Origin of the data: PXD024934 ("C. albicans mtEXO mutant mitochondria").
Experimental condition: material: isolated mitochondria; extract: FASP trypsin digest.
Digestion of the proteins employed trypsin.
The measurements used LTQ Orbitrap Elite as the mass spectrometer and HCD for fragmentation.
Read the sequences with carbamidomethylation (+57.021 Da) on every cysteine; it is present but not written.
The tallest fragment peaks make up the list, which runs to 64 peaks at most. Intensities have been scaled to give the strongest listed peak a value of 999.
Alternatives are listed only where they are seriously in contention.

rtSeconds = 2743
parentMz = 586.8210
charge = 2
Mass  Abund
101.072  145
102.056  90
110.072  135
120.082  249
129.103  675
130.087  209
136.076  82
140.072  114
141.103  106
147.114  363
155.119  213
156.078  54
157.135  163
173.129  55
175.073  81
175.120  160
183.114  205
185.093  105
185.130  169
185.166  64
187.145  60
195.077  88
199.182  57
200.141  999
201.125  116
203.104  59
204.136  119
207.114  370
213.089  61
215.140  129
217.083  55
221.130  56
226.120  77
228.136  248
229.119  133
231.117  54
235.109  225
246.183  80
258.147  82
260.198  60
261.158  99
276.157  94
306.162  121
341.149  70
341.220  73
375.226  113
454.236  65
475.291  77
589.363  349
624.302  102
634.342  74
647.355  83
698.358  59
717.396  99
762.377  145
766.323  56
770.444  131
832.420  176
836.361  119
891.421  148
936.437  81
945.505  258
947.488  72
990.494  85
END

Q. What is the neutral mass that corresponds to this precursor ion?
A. Take the m/z, subtract 1.00728, multiply what remains by 2, and you get 1171.627 Da.

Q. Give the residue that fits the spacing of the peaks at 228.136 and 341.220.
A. A difference of 113.084 is observed; it matches leucine or isoleucine (L/I), residue mass 113.084.

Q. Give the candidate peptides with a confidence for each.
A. NILDNQTQVK (prob. 0.99)

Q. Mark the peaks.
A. {"101.072": "immonium Q", "129.103": "y1-H2O", "130.087": "y1-NH3", "147.114": "y1", "200.141": "a2", "228.136": "b2", "246.183": "y2", "341.220": "b3", "475.291": "y4", "698.358": "b6", "717.396": "y6", "832.420": "y7", "945.505": "y8"}

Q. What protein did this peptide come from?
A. Thioesterase domain-containing protein (CAALFM_C504770WA, Q5AK57), residues 120 to 129.

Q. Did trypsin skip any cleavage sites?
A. None.

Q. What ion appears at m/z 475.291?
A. The m/z 475.291 peak is y4, meaning the last 4 residues (TQVK), charge 1+.

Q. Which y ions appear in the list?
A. y1, y2, y4, y6, y7 and y8.